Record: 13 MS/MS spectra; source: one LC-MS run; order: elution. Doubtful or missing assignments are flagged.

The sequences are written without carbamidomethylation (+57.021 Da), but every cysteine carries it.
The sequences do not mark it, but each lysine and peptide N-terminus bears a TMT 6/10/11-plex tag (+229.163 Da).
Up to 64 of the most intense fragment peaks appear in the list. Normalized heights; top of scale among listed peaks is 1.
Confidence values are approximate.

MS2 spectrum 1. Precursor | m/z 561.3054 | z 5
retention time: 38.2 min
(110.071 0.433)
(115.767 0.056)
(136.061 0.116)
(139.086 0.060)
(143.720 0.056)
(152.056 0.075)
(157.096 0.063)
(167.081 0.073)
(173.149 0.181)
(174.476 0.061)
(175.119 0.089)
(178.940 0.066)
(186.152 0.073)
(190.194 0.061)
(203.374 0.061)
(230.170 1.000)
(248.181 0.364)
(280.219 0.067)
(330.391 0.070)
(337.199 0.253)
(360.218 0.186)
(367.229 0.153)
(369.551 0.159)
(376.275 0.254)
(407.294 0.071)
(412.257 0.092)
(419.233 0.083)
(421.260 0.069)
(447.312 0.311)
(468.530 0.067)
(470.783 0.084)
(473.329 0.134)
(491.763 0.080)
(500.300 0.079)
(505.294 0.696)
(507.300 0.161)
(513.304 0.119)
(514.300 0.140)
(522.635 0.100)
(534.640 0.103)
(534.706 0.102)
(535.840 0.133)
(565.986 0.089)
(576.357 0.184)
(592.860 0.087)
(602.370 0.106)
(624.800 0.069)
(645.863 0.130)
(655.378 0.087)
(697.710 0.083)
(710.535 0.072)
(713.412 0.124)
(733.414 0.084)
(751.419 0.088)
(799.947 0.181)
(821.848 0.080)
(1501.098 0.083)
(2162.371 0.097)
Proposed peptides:
#1 HSEKS(ph)PPSTENKHEAK (confidence 98%)
Peak identities:
m/z 376.28: y1
m/z 447.31: y2
m/z 576.36: y3
m/z 713.41: y4
m/z 535.84: y5²⁺
m/z 592.86: y6²⁺
m/z 751.42: y9²⁺
m/z 799.95: y10²⁺
m/z 565.99: y11³⁺
m/z 367.23: b1
m/z 470.78: b4²⁺
m/z 505.29: b5-H3PO4²⁺
m/z 645.86: b8-H3PO4²⁺
m/z 110.07: immonium H
m/z 230.17: cleaved tag

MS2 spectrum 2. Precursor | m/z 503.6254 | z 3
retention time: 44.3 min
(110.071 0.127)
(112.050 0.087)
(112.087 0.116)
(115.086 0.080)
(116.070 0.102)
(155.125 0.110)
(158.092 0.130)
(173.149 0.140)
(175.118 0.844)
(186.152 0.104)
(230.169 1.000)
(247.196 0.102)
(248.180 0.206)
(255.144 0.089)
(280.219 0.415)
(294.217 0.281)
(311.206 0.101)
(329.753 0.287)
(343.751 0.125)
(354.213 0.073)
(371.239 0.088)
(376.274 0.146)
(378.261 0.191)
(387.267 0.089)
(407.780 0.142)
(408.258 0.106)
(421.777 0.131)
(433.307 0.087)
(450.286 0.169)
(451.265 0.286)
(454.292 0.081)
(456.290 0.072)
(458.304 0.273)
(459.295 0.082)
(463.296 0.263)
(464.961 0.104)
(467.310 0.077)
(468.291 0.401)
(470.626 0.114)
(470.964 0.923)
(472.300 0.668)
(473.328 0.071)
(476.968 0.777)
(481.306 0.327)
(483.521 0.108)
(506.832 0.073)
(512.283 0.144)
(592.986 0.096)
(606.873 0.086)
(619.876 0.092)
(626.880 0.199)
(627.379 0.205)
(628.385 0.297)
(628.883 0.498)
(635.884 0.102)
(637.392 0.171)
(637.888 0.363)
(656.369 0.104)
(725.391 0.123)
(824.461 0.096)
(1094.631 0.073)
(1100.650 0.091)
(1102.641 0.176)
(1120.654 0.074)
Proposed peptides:
#1 KVS(ph)STPPVR (confidence 85%)
#2 KVSS(ph)TPPVR (confidence 10%)
Peak identities (top candidate):
m/z 175.12: y1
m/z 371.24: y3
m/z 468.29: y4
m/z 656.37: y6
m/z 294.22: b1²⁺
m/z 343.75: b2²⁺
m/z 158.09: y1-NH3
m/z 354.21: y3-NH3
m/z 451.27: y4-NH3
m/z 725.39: y7-H3PO4
m/z 824.46: y8-H3PO4
m/z 378.26: b3-H3PO4²⁺
m/z 421.78: b4-H3PO4²⁺
m/z 472.30: b5-H3PO4²⁺
m/z 512.28: b5-H2O²⁺
m/z 470.96: parent-H3PO4³⁺
m/z 112.09: immonium R-NH3
m/z 230.17: cleaved tag

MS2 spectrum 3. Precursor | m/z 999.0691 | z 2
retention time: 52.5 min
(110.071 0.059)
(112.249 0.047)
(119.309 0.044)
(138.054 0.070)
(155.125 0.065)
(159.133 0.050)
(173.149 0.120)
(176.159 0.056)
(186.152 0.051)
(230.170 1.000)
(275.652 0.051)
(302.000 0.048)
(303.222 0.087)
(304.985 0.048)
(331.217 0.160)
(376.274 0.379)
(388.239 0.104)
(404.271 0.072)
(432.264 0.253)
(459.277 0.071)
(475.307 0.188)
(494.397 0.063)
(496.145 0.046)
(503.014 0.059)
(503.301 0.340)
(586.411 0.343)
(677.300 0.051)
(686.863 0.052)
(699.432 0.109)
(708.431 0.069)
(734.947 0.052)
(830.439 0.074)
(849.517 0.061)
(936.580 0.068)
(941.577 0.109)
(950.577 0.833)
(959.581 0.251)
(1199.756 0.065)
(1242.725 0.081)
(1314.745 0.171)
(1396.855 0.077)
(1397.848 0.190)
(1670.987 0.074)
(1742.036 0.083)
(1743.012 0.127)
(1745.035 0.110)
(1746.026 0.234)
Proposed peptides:
#1 TTAPTEGKS(ph)PLK (confidence 95%)
Peak identities:
m/z 376.27: y1
m/z 586.41: y3
m/z 331.22: b1
m/z 432.26: b2
m/z 503.30: b3
m/z 830.44: b6
m/z 1396.86: y9-H3PO4
m/z 303.22: a1
m/z 404.27: a2
m/z 475.31: a3
m/z 230.17: cleaved tag

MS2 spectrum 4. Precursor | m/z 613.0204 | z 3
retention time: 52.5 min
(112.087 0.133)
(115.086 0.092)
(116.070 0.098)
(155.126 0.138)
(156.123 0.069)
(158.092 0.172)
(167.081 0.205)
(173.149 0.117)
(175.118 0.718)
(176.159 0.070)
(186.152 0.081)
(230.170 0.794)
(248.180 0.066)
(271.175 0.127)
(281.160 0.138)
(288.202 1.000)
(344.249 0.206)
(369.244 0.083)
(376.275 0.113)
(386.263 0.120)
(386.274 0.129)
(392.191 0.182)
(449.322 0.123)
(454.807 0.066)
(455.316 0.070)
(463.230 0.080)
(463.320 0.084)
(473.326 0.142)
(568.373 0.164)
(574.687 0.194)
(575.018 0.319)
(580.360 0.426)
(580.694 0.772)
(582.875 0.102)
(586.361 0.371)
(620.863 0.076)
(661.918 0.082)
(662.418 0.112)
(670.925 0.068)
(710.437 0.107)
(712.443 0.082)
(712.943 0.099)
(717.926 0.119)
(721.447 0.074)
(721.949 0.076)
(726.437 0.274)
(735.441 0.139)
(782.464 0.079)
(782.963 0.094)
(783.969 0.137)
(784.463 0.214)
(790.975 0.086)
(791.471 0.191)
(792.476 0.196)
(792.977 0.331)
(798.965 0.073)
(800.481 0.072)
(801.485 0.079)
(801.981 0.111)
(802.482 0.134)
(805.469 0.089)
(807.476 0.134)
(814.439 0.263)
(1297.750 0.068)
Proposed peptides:
#1 RLS(ph)KPGTAAELR (confidence 99%)
Peak identities:
m/z 175.12: y1
m/z 288.20: y2
m/z 814.44: y8
m/z 386.27: b1
m/z 158.09: y1-NH3
m/z 271.18: y2-NH3
m/z 620.86: y10-H3PO4²⁺
m/z 568.37: b3-H3PO4
m/z 463.32: b4-H3PO4²⁺
m/z 661.92: b9-H3PO4²⁺
m/z 726.44: b10-H3PO4²⁺
m/z 580.36: parent-H3PO4³⁺
m/z 112.09: immonium R-NH3
m/z 230.17: cleaved tag
m/z 580.69: parent-H3PO4³⁺ iso1
m/z 662.42: b9-H3PO4²⁺ iso1

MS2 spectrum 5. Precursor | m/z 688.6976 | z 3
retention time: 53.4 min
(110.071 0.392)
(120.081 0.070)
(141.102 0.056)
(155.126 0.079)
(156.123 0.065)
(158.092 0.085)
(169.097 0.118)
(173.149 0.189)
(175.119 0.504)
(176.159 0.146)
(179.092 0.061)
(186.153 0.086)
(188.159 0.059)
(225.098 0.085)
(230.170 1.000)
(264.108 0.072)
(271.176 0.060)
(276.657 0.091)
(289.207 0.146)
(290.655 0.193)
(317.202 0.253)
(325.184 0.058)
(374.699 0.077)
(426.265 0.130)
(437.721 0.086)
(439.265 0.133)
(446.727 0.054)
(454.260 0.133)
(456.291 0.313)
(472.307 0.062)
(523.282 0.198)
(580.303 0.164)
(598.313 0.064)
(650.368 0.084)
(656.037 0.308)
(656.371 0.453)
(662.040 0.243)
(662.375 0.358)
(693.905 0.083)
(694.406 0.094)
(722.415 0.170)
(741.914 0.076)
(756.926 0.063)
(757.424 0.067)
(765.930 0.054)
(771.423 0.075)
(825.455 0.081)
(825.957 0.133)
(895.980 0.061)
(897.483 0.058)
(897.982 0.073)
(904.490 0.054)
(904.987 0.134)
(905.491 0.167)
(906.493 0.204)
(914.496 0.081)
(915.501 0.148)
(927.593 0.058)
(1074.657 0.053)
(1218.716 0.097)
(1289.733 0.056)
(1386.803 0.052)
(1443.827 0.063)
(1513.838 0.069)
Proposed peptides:
#1 SHS(ph)GPAGSFNKPAIR (confidence 99%)
Peak identities:
m/z 175.12: y1
m/z 456.29: y4
m/z 927.59: y6
m/z 1074.66: y7
m/z 1218.72: y9
m/z 1386.80: y11
m/z 693.91: y11²⁺
m/z 1443.83: y12
m/z 722.42: y12²⁺
m/z 317.20: b1
m/z 454.26: b2
m/z 158.09: y1-NH3
m/z 271.18: y2-NH3
m/z 439.27: y4-NH3
m/z 756.93: y13-H3PO4²⁺
m/z 825.46: y14-H3PO4²⁺
m/z 523.28: b3-H3PO4
m/z 580.30: b4-H3PO4
m/z 290.66: b4-H3PO4²⁺
m/z 374.70: b6-H3PO4²⁺
m/z 446.73: b8-H3PO4²⁺
m/z 289.21: a1
m/z 426.27: a2
m/z 656.04: parent-H3PO4³⁺
m/z 141.10: int. PA-CO
m/z 169.10: int. PA
m/z 472.31: int. NK
m/z 110.07: immonium H
m/z 120.08: immonium F
m/z 230.17: cleaved tag
m/z 656.37: parent-H3PO4³⁺ iso1
m/z 694.41: y11²⁺ iso1
m/z 757.42: y13-H3PO4²⁺ iso1
m/z 825.96: y14-H3PO4²⁺ iso1

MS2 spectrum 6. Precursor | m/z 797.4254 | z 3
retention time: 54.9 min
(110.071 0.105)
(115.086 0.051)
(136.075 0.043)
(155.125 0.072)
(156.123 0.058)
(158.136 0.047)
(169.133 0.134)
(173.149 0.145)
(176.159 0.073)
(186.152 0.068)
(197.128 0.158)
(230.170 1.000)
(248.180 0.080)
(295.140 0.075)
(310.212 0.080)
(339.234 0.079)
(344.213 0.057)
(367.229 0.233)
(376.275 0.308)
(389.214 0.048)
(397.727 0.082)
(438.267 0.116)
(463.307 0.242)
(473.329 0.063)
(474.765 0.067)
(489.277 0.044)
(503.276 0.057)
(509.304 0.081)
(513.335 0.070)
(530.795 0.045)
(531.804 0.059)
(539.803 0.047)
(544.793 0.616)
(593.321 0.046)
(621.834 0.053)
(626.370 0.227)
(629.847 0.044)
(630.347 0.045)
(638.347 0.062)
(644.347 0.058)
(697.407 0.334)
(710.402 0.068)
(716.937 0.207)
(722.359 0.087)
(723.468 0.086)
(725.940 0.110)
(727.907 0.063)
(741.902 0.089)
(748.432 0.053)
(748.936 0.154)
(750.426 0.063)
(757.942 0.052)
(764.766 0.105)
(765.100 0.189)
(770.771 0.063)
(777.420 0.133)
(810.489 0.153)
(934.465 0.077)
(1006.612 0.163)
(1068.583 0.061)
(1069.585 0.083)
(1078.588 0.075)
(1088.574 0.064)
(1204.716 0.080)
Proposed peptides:
#1 HAAERPGGT(ph)PTPVIAYSK (confidence 99%)
Peak identities:
m/z 376.28: y1
m/z 463.31: y2
m/z 626.37: y3
m/z 697.41: y4
m/z 810.49: y5
m/z 1006.61: y7
m/z 1204.72: y9
m/z 367.23: b1
m/z 438.27: b2
m/z 509.30: b3
m/z 638.35: b4
m/z 397.73: b5²⁺
m/z 474.77: b7²⁺
m/z 503.28: b8²⁺
m/z 777.42: b5-NH3
m/z 389.21: b5-NH3²⁺
m/z 1088.57: b9-H3PO4
m/z 544.79: b9-H3PO4²⁺
m/z 593.32: b10-H3PO4²⁺
m/z 741.90: b13-H3PO4²⁺
m/z 339.23: a1
m/z 764.77: parent-H3PO4³⁺
m/z 169.13: int. PV-CO
m/z 197.13: int. PV
m/z 310.21: int. PVI
m/z 110.07: immonium H
m/z 136.08: immonium Y
m/z 230.17: cleaved tag
m/z 765.10: parent-H3PO4³⁺ iso1

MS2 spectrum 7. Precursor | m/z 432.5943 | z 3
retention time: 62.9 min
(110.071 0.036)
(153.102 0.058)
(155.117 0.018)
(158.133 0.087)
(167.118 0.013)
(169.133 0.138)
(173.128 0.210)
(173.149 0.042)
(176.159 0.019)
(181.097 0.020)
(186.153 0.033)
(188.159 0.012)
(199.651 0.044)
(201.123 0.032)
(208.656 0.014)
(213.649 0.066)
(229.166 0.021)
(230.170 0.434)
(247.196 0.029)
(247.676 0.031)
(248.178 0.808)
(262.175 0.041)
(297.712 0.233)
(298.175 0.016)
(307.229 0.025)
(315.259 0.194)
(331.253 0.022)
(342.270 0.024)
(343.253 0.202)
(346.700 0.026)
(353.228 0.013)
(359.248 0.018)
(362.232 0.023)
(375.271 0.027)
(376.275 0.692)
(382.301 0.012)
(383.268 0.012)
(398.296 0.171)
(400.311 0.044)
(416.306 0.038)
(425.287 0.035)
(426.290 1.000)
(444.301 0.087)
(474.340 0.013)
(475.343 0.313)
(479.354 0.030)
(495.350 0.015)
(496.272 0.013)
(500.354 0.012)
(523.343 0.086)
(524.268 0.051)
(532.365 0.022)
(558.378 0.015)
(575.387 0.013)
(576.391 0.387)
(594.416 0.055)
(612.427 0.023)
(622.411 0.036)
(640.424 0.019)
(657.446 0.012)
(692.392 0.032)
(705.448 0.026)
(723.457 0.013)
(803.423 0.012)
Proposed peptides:
#1 IT(ph)PVTVK (confidence 99%)
Peak identities:
m/z 376.28: y1
m/z 475.34: y2
m/z 576.39: y3
m/z 343.25: b1
m/z 524.27: b2
m/z 359.25: y1-NH3
m/z 558.38: y3-H2O
m/z 657.45: y4-H2O
m/z 426.29: b2-H3PO4
m/z 523.34: b3-H3PO4
m/z 622.41: b4-H3PO4
m/z 723.46: b5-H3PO4
m/z 803.42: b5-H2O
m/z 315.26: a1
m/z 496.27: a2
m/z 173.13: int. VT-CO
m/z 201.12: int. VT
m/z 298.18: int. PVT
m/z 230.17: cleaved tag

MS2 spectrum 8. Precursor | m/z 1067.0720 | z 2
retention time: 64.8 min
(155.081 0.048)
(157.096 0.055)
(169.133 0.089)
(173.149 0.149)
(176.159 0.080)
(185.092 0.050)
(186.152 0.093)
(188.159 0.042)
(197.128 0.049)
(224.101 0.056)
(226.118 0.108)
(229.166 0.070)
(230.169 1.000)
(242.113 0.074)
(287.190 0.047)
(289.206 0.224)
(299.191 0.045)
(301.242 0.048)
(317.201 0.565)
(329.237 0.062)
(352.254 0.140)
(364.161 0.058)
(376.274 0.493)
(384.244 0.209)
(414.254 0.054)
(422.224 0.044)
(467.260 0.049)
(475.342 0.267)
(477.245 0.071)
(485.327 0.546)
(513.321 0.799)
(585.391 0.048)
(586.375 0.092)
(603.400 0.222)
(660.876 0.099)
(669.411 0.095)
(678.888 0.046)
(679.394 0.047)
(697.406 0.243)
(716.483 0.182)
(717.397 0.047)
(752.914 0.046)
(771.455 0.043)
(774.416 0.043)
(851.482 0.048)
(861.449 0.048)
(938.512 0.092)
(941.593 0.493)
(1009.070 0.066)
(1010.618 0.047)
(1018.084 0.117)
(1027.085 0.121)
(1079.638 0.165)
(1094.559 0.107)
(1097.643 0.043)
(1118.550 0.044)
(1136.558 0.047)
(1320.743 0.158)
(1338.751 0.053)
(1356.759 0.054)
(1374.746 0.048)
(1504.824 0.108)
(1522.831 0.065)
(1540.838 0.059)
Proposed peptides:
#1 SPVPSPGSSS(ph)PQLQVK (confidence 90%)
#2 SPVPSPGSS(ph)SPQLQVK (confidence 5%)
Peak identities (top candidate):
m/z 376.27: y1
m/z 475.34: y2
m/z 603.40: y3
m/z 716.48: y4
m/z 941.59: y6
m/z 317.20: b1
m/z 414.25: b2
m/z 513.32: b3
m/z 697.41: b5
m/z 851.48: b7
m/z 938.51: b8
m/z 585.39: y3-H2O
m/z 586.38: y3-NH3
m/z 1010.62: y7-H3PO4
m/z 1097.64: y8-H3PO4
m/z 1338.75: y11-H3PO4
m/z 1522.83: y13-H3PO4
m/z 679.39: b5-H2O
m/z 1094.56: b10-H3PO4
m/z 289.21: a1
m/z 485.33: a3
m/z 669.41: a5
m/z 1018.08: parent-H3PO4²⁺
m/z 155.08: int. PG
m/z 157.10: int. PS-CO
m/z 169.13: int. PV-CO
m/z 185.09: int. PS
m/z 197.13: int. PV
m/z 224.10: int. SPG-H2O
m/z 226.12: int. PQ
m/z 242.11: int. SPG
m/z 467.26: int. PQLQ
m/z 230.17: cleaved tag

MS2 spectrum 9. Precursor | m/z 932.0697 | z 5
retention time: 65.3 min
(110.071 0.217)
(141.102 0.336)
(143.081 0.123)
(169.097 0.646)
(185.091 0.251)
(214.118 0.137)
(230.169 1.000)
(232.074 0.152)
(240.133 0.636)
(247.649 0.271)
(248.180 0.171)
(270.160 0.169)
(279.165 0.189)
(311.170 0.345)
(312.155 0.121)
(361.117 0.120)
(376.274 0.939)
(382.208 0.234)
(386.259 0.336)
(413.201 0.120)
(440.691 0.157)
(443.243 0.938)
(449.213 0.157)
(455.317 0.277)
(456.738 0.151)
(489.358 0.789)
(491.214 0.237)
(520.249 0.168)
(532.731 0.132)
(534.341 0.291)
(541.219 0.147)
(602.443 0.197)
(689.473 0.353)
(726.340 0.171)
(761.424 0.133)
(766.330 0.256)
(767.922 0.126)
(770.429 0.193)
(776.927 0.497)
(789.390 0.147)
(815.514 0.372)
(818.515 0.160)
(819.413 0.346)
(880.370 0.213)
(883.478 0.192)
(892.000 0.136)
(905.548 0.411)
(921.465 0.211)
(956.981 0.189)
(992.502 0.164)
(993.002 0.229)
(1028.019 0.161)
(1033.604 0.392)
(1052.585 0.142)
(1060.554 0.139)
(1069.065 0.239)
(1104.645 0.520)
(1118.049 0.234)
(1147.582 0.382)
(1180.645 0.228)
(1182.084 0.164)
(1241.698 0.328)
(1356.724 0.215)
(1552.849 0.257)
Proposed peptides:
#1 GSS(ph)PQNTTTPKPSVEGQQPAAAAACEPVDHAQSESILK (confidence 75%)
#2 GS(ph)SPQNTTTPKPSVEGQQPAAAAACEPVDHAQSESILK (confidence 25%)
Peak identities (top candidate):
m/z 376.27: y1
m/z 489.36: y2
m/z 602.44: y3
m/z 689.47: y4
m/z 818.52: y5
m/z 905.55: y6
m/z 1033.60: y7
m/z 1104.65: y8
m/z 1241.70: y9
m/z 1356.72: y10
m/z 1552.85: y12
m/z 776.93: y12²⁺
m/z 921.47: y14²⁺
m/z 956.98: y15²⁺
m/z 992.50: y16²⁺
m/z 1028.02: y17²⁺
m/z 1147.58: y20²⁺
m/z 541.22: b3
m/z 766.33: b5
m/z 880.37: b6
m/z 819.41: b11²⁺
m/z 1118.05: b17²⁺
m/z 1182.08: b18²⁺
m/z 767.92: y12-H2O²⁺
m/z 443.24: b3-H3PO4
m/z 770.43: b11-H3PO4²⁺
m/z 1069.07: b17-H3PO4²⁺
m/z 141.10: int. PA-CO
m/z 143.08: int. AA
m/z 169.10: int. PA
m/z 185.09: int. PS
m/z 214.12: int. AAA
m/z 232.07: int. AC
m/z 240.13: int. PAA
m/z 311.17: int. PAAA
m/z 312.16: int. PVD
m/z 361.12: int. ACE
m/z 382.21: int. PAAAA
m/z 413.20: int. PSVE
m/z 449.21: int. PVDH
m/z 455.32: int. PK
m/z 520.25: int. PVDHA
m/z 110.07: immonium H
m/z 230.17: cleaved tag
m/z 993.00: y16²⁺ iso1

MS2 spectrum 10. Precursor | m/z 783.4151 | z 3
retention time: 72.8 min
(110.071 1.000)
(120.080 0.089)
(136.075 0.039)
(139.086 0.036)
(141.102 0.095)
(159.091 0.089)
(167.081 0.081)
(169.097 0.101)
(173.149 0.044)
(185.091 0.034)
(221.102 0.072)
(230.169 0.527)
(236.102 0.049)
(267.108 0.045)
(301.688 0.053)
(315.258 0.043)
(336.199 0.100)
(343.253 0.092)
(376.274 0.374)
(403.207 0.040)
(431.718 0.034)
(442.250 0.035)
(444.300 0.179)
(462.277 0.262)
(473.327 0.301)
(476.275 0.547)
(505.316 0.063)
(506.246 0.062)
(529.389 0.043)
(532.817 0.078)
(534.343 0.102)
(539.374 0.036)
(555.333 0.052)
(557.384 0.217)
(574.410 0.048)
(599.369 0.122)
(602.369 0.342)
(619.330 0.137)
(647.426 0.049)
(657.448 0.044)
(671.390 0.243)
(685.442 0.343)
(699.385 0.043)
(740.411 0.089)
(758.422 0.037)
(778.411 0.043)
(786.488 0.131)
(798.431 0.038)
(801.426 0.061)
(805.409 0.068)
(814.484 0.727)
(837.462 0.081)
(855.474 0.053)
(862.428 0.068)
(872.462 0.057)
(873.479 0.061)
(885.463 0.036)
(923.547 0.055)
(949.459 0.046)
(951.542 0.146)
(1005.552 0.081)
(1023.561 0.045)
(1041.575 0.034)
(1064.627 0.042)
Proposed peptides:
#1 LTIQEHLYPAPSS(ph)PEK (confidence 85%)
#2 LTIQEHLY(ph)PAPSSPEK (confidence 10%)
Peak identities (top candidate):
m/z 376.27: y1
m/z 505.32: y2
m/z 602.37: y3
m/z 301.69: y3²⁺
m/z 343.25: b1
m/z 444.30: b2
m/z 557.38: b3
m/z 685.44: b4
m/z 814.48: b5
m/z 951.54: b6
m/z 476.28: b6²⁺
m/z 1064.63: b7
m/z 532.82: b7²⁺
m/z 671.39: y4-H3PO4
m/z 336.20: y4-H3PO4²⁺
m/z 758.42: y5-H3PO4
m/z 855.47: y6-H3PO4
m/z 1023.56: y8-H3PO4
m/z 539.37: b3-H2O
m/z 873.48: b14-H3PO4²⁺
m/z 315.26: a1
m/z 529.39: a3
m/z 657.45: a4
m/z 786.49: a5
m/z 923.55: a6
m/z 141.10: int. PA-CO
m/z 167.08: int. PS-H2O
m/z 169.10: int. PA
m/z 185.09: int. PS
m/z 267.11: int. EH
m/z 110.07: immonium H
m/z 136.08: immonium Y
m/z 230.17: cleaved tag

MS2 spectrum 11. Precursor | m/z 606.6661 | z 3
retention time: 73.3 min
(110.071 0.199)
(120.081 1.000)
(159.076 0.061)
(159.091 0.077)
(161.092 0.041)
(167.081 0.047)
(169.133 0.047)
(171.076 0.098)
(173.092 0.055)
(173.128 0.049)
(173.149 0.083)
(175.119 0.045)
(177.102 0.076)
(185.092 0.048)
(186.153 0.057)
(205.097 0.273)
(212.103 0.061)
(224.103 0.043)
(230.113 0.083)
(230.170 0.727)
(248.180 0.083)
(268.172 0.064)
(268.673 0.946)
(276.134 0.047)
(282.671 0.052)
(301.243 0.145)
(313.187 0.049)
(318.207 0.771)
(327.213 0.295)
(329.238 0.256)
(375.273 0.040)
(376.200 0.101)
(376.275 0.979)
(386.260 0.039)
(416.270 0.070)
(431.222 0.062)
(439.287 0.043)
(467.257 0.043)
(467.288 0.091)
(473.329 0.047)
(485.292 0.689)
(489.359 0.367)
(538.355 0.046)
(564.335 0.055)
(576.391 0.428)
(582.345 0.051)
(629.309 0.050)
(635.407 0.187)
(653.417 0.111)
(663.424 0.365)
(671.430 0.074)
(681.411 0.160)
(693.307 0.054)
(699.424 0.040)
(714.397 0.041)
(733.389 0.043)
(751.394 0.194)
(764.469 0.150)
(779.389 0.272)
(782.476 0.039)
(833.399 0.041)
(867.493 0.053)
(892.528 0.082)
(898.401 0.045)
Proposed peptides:
#1 VSS(ph)PVFGATSSIK (confidence 98%)
Peak identities:
m/z 376.28: y1
m/z 489.36: y2
m/z 576.39: y3
m/z 663.42: y4
m/z 764.47: y5
m/z 892.53: y7
m/z 329.24: b1
m/z 416.27: b2
m/z 779.39: b5
m/z 485.29: b3-H3PO4
m/z 582.35: b4-H3PO4
m/z 681.41: b5-H3PO4
m/z 301.24: a1
m/z 751.39: a5
m/z 173.09: int. AT
m/z 177.10: int. FG-CO
m/z 205.10: int. FG
m/z 212.10: int. GAT-H2O
m/z 230.11: int. GAT
m/z 276.13: int. FGA
m/z 120.08: immonium F
m/z 230.17: cleaved tag

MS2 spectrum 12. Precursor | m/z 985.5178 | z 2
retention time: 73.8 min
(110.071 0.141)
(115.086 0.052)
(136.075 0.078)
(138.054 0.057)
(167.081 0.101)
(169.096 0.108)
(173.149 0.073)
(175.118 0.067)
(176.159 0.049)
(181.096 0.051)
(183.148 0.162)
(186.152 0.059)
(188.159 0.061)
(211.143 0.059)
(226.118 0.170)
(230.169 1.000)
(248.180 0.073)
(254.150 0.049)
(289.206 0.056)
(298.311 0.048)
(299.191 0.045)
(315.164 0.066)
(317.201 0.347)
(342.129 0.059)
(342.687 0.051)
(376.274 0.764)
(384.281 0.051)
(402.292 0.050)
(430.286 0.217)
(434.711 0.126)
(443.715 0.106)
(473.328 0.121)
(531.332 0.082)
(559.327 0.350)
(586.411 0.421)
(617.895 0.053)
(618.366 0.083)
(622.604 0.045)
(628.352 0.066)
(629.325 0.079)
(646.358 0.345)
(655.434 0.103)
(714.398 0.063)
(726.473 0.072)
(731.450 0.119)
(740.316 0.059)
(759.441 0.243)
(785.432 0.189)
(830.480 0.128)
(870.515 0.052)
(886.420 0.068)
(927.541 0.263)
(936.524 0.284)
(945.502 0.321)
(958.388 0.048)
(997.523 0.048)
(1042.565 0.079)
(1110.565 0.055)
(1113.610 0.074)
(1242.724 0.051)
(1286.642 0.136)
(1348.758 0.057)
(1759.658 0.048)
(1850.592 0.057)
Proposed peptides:
#1 SLESLADGGSAS(ph)PIK (confidence 98%)
Peak identities:
m/z 376.27: y1
m/z 586.41: y3
m/z 317.20: b1
m/z 430.29: b2
m/z 559.33: b3
m/z 646.36: b4
m/z 759.44: b5
m/z 830.48: b6
m/z 945.50: b7
m/z 655.43: y4-H3PO4
m/z 726.47: y5-H3PO4
m/z 870.52: y7-H3PO4
m/z 927.54: y8-H3PO4
m/z 1042.57: y9-H3PO4
m/z 1113.61: y10-H3PO4
m/z 628.35: b4-H2O
m/z 1286.64: b12-H3PO4
m/z 289.21: a1
m/z 402.29: a2
m/z 531.33: a3
m/z 618.37: a4
m/z 731.45: a5
m/z 936.52: parent-H3PO4²⁺
m/z 183.15: int. PI-CO
m/z 211.14: int. PI
m/z 230.17: cleaved tag

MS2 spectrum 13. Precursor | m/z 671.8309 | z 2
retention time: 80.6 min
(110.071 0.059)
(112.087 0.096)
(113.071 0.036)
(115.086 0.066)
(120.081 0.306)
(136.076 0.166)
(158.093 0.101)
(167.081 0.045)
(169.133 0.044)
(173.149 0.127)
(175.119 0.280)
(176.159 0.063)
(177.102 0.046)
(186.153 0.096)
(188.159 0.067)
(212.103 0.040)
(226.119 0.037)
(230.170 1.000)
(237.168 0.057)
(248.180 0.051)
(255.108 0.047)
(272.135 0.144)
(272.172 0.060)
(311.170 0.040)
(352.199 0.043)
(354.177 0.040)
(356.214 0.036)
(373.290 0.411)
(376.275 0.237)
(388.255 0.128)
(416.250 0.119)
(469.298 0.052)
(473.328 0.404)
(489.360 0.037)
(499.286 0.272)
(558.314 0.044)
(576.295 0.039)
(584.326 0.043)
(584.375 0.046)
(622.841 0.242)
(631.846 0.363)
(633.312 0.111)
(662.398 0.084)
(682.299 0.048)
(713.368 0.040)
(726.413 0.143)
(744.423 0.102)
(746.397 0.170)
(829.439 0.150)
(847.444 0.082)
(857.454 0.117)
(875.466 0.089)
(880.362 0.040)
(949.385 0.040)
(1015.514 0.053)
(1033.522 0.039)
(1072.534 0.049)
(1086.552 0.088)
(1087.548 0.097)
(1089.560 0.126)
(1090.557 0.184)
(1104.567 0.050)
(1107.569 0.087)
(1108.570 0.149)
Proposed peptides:
#1 WT(ph)LGGMVNR (confidence 99%)
Peak identities:
m/z 175.12: y1
m/z 576.30: y5
m/z 633.31: y6
m/z 746.40: y7
m/z 416.25: b1
m/z 158.09: y1-NH3
m/z 272.14: y2-NH3
m/z 829.44: y8-H3PO4
m/z 499.29: b2-H3PO4
m/z 726.41: b5-H3PO4
m/z 857.45: b6-H3PO4
m/z 388.26: a1
m/z 622.84: parent-H3PO4²⁺
m/z 112.09: immonium R-NH3
m/z 230.17: cleaved tag

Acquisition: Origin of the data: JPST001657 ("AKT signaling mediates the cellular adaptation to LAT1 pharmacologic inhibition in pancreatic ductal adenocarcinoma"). Derived from Homo sapiens. The protein sample was treated with trypsin for digestion. Analysis was carried out on Q Exactive.